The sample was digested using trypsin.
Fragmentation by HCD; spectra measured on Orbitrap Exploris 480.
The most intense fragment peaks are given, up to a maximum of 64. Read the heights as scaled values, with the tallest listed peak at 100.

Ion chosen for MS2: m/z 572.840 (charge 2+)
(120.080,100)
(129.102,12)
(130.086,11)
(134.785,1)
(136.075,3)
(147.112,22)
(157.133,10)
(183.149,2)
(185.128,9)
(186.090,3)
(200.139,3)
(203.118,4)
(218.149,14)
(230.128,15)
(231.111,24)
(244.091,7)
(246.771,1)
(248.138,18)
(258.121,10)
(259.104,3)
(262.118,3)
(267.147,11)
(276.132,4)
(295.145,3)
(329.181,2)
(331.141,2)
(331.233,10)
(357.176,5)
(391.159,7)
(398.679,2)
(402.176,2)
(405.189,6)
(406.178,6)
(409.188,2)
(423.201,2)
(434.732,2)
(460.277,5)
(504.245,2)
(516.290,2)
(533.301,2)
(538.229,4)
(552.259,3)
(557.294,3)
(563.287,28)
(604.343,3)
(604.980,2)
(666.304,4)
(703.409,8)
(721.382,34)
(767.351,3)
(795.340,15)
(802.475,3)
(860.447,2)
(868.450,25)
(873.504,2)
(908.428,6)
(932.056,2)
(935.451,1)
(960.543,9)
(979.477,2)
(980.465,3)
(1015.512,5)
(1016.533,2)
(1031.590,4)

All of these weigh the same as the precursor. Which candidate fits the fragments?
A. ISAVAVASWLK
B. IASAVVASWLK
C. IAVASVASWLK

Pick B, IASAVVASWLK. Matched ions (b and y): 7 for A, 10 for B and 8 for C.

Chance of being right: 0.99
Fragment annotation: 147.112 y1; 533.301 y4; 604.343 y5; 703.409 y6; 802.475 y7; 873.504 y8; 960.543 y9; 1031.590 y10; 516.290 y10^2; 185.128 b2; 129.102 y1-18; 130.086 y1-17; 157.133 a2